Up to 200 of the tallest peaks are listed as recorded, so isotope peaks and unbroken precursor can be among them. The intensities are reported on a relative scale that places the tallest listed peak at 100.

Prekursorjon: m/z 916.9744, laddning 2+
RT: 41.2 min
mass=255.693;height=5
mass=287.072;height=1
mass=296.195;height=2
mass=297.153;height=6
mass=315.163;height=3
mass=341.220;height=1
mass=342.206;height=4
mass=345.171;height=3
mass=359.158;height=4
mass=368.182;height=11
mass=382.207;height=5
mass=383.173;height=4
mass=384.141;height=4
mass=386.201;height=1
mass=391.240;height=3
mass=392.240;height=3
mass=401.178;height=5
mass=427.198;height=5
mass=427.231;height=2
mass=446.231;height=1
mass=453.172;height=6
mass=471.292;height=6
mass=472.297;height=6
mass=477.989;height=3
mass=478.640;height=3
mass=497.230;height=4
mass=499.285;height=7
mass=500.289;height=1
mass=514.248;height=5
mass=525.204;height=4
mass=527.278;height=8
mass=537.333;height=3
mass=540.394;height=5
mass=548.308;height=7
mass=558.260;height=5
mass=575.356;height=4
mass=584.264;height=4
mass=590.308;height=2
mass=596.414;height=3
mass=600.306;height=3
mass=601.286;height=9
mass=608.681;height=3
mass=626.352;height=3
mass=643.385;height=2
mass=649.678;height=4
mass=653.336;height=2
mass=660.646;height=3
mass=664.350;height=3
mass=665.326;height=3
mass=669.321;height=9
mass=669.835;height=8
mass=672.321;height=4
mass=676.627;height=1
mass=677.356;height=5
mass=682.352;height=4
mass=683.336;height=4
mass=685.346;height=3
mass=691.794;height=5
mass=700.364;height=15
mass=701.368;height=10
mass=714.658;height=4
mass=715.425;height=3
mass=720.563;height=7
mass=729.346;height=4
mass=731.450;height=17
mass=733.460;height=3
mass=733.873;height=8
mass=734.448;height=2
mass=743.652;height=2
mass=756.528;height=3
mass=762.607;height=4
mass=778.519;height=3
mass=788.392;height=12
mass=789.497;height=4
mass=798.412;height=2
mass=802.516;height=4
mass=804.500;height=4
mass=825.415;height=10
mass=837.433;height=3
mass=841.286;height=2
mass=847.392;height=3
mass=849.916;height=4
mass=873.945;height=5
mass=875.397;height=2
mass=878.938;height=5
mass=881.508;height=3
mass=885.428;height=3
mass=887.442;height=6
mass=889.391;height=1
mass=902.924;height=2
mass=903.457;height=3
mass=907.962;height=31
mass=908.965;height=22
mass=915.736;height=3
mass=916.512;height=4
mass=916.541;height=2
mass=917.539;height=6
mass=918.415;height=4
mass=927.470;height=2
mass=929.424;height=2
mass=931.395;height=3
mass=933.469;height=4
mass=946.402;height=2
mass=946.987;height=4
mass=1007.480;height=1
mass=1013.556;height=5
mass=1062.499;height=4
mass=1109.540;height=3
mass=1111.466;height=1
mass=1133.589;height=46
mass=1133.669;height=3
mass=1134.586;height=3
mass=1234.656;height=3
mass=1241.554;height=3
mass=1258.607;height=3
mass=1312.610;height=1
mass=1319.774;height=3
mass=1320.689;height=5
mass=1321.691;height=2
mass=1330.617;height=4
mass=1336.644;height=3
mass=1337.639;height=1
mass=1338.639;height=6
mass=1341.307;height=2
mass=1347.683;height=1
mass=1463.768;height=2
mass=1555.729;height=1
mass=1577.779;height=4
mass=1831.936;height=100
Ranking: {"AIANGSSVTDDAGVALMIK": "80%"}
Neutral mass: 1831.934 Da
Ion assignments: 391.240 = y_3, 575.356 = y_5, 731.450 = y_7, 1133.589 = y_11, 1463.768 = y_15, 1577.779 = y_16, 427.231 = b_5, 601.286 = b_7, 700.364 = b_8, 1258.607 = b_14, 497.230 = b_6-NH3, 584.264 = b_7-NH3, 682.352 = b_8-H2O, 683.336 = b_8-NH3, 1241.554 = b_14-NH3, 1312.610 = b_15-NH3, 1555.729 = b_17-H2O, 907.962 = prec-H2O²⁺, 341.220 = int(GVAL), 701.368 = b_8 isotope, 1134.586 = y_11 isotope

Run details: The sample analysed here came from Caulobacter vibrioides NA1000. The proteins were cleaved with trypsin. Spectrometer: timsTOF Pro.